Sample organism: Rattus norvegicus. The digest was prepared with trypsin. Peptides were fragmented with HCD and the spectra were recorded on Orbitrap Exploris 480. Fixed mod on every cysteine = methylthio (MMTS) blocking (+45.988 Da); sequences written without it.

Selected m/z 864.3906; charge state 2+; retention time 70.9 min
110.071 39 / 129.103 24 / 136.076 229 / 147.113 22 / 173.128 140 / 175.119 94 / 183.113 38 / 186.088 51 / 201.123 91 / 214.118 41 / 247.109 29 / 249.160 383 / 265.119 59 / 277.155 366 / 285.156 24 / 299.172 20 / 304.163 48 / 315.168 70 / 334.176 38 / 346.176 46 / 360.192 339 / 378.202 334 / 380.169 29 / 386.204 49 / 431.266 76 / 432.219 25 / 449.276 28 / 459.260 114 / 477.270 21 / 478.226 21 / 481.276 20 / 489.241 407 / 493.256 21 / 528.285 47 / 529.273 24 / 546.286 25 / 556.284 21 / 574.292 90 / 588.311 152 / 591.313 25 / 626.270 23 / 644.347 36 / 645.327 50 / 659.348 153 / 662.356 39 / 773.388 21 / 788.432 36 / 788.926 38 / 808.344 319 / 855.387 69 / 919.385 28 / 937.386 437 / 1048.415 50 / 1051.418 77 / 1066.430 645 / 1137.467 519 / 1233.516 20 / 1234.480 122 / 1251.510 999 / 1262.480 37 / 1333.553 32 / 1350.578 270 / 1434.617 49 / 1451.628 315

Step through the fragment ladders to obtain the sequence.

The precursor at m/z 864.3906, charge 2+, has a neutral mass of 1726.767 Da.

y series, read from the C-terminus, starting from water plus a proton (19.018):
y1 175.119: +156.101 = R
y2 304.163: +129.044 = E
y3 432.219: +128.056 = Q
y4 489.241: +57.022 = G
y5 588.311: +99.070 = V
y6 659.348: +71.037 = A
y7 808.344: +148.996 = C(+45.99)
y8 937.386: +129.042 = E
y9 1066.430: +129.044 = E
y10 1137.467: +71.037 = A
y11 1251.510: +114.043 = N
y12 1350.578: +99.068 = V
y13 1451.628: +101.050 = T
Between the last y ion and the whole peptide (MH+): 276.15 = a gap, perhaps L/I + Y

b ions read from the N-terminal end; the starting point is a proton (1.007):
b2 277.155: +276.148 = a gap, perhaps L/I + Y
b3 378.202: +101.047 = T
b4 477.270: +99.068 = V
b5 591.313: +114.043 = N
b6 662.356: +71.043 = A

That gives [276.148 Da]TVNAEECAVGQER; these steps do not settle the rest.

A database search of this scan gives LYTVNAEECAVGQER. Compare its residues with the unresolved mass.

276.148 = LY (calculated 276.147)
Its calculated mass is 1726.765 Da, and the precursor gives 1726.767.

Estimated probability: 99%
Fragment ions: [(1251.510, "y11"), (1066.430, "y9"), (1137.467, "y10"), (937.386, "y8"), (489.241, "y4"), (249.160, "a2"), (277.155, "b2"), (360.192, "b3-18"), (378.202, "b3"), (808.344, "y7"), (1451.628, "y13"), (1350.578, "y12"), (136.076, "immonium Y"), (659.348, "y6"), (588.311, "y5"), (173.128, "int TV-28"), (1234.480, "y11-17"), (459.260, "b4-18"), (175.119, "y1"), (201.123, "int TV"), (574.292, "b5-17"), (1051.418, "b9-18"), (315.168, "int TVN"), (855.387, "precursor-18^2"), (265.119, "int YT"), (186.088, "int NA"), (645.327, "b6-17"), (1048.415, "y9-18"), (386.204, "int TVNA"), (304.163, "y2"), (214.118, "int VN"), (662.356, "b6"), (183.113, "int TV-18"), (1333.553, "y12-17"), (247.109, "int YT-18"), (449.276, "a4"), (432.219, "y3"), (591.313, "b5"), (285.156, "int VNA"), (773.388, "b7-18"), (477.270, "b4")]